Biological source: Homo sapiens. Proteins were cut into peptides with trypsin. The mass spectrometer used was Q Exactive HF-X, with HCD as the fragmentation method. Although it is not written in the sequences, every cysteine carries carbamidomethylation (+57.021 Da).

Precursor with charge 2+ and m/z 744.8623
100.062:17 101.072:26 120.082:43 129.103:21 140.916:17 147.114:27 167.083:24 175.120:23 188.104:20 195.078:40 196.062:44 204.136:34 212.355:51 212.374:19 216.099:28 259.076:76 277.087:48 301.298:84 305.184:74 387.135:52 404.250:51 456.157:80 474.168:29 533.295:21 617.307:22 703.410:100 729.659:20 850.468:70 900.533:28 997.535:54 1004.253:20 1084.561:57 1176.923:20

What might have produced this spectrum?
EM[Oxidation]QSFFGLEVTGK
Est. probability: 0.99

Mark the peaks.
{"101.07": "imm Q", "120.08": "imm F", "129.10": "y1-H2O+", "147.11": "y1+", "188.10": "int QS-CO", "204.14": "y2+", "216.10": "int QS", "259.08": "b2-H2O+", "277.09": "b2+", "305.18": "y3+", "387.14": "b3-H2O+", "404.25": "y4+", "474.17": "b4-H2O+", "533.30": "y5+", "703.41": "y7+", "850.47": "y8+", "997.54": "y9+", "1084.56": "y10+"}

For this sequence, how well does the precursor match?
The m/z calculates to 744.8556, so the error is +9.0 ppm.

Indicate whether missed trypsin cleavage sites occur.
Missed cleavages: none.